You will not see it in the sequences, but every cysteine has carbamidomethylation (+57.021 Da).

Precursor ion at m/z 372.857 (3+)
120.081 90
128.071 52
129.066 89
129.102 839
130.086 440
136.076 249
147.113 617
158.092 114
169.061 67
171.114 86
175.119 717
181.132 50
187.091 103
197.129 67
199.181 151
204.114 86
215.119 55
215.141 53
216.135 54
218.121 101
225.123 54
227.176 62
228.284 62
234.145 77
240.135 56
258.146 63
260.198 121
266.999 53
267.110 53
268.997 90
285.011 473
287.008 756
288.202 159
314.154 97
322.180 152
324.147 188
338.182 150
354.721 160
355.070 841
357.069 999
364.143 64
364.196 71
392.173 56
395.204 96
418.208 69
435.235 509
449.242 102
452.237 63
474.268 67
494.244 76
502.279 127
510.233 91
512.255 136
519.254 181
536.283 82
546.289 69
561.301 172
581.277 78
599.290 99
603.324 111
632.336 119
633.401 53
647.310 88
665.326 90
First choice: KWHETPYR
Match probability: 0.99
Competing matches: n/a
Molecular formula: C52H73N15O13 | Theoretical neutral mass: 1115.5512 Da | Intensity explained: 22% | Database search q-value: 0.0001 | Organism: Bombyx mori | Neutral mass: 1115.549 Da
What each peak is: imm(Y) = 136.076 | b2++ = 158.092 | y1+ = 175.119 | y3++ = 218.121 | y2+ = 338.182 | y3-NH3+ = 418.208 | y3+ = 435.235 | b3+ = 452.237 | y4-NH3+ = 519.254 | y4+ = 536.283 | b4+ = 581.277 | y5-H2O+ = 647.310 | y5+ = 665.326

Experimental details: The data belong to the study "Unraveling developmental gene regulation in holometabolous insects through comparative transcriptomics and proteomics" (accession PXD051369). Sampled organism(s): Bombyx mori. The proteins had been digested by trypsin. Acquired on Orbitrap Exploris 480 with HCD.